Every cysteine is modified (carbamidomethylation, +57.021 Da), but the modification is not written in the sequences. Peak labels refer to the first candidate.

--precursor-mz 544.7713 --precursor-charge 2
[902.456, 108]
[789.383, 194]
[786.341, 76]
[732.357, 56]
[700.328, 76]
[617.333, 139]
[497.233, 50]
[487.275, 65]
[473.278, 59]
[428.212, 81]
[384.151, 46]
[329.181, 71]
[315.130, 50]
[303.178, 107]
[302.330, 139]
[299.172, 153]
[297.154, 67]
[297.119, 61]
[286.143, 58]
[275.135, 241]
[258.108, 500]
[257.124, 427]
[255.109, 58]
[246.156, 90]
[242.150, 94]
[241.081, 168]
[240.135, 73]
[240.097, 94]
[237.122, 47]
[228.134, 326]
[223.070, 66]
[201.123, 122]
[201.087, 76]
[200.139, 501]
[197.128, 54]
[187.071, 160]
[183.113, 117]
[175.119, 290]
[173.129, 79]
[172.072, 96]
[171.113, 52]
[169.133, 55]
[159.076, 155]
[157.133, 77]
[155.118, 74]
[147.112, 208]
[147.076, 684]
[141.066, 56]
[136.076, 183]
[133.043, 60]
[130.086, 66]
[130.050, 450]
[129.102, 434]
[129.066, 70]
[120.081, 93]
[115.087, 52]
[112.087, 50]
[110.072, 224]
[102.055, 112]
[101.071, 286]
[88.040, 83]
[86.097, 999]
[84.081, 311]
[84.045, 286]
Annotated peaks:
| m/z | ion |
|---|---|
| 175.119 | y1+ +R |
| 303.178 | y3+ +AG |
| 473.278 | y5+ +GL |
| 617.333 | y7+ +GS |
| 732.357 | y8+ +D |
| 789.383 | y9+ +G |
| 902.456 | y10+ +L |
| 187.071 | b2+ +AD |
| 159.076 | a2+ |
| 242.150 | internal GLA |
| 299.172 | internal GLAG |
| 329.181 | internal SGLA |
| 86.097 | immonium L/I |
| 88.040 | immonium D |
| 112.087 | immonium R-NH3 |
Leading candidate: ADLGDGSGLAGR
Assignment confidence: 99%
Mods: none | Share of listed intensity explained: 26% | Stretches of unproven order: A1-D2, G6-S7, G8-L9, A10-G11

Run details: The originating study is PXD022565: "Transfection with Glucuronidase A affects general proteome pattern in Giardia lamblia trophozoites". Sample organism: Giardia duodenalis assemblage B. Recorded for this sample: strain: WBC6; material: trophozoites; genotype: wild type (untransfected); medium: modified TYI-S-33. The protein sample was treated with trypsin for digestion. Run on Q Exactive HF, fragmented with HCD.